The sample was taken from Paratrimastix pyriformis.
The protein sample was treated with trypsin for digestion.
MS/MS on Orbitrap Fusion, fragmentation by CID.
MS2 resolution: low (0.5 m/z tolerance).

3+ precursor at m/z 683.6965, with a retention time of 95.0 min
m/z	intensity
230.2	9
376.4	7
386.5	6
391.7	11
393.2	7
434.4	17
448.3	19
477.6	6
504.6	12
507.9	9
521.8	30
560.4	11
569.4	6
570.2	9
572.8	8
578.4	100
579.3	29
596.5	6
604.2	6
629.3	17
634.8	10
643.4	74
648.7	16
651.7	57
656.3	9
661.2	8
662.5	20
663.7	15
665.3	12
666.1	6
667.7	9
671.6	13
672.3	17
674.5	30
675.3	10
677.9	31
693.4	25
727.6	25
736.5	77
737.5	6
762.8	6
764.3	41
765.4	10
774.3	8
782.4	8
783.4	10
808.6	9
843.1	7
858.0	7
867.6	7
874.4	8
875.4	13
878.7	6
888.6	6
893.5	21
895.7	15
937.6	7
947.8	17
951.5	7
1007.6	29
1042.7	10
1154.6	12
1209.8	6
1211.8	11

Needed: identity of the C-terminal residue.
Arginine [R].

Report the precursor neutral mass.
2048.068 Da, where the mass equals 3 times (m/z − 1.00728).

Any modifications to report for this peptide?
Yes. Modification(s): a TMT 6/10/11-plex tag on the N-terminus and carbamidomethylation on C14.

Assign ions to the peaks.
y3 +C[Carbamidomethyl]VR = 434.4 | y5 +GS = 578.4 | y6 +D = 693.4 | y7 +A = 764.3 | y8 +E = 893.5 | y9 +N = 1007.6 | y9 2+ = 504.6 | y10 +F = 1154.6 | b3 +[TMT6plex]-RPL = 596.5 | b6 +VSI = 895.7 | b7 +F = 1042.7 | b9 2+ +NE = 643.4 | b11 2+ +AD = 736.5 | b13 2+ +GS = 808.6 | b14 2+ +C[Carbamidomethyl] = 888.6 | y5-H2O = 560.4 | b6-NH3 = 878.7 | y13 2+ or b11-H2O 2+ = 727.6 | y5 isotope = 579.3 | y7 isotope = 765.4

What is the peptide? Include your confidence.
[TMT6plex]-RPLVSIFNEADGSC[Carbamidomethyl]VR [very strong]

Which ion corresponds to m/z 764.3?
Peak m/z 764.3 -> y7: the last 7 residues (ADGSCVR), charge 1+.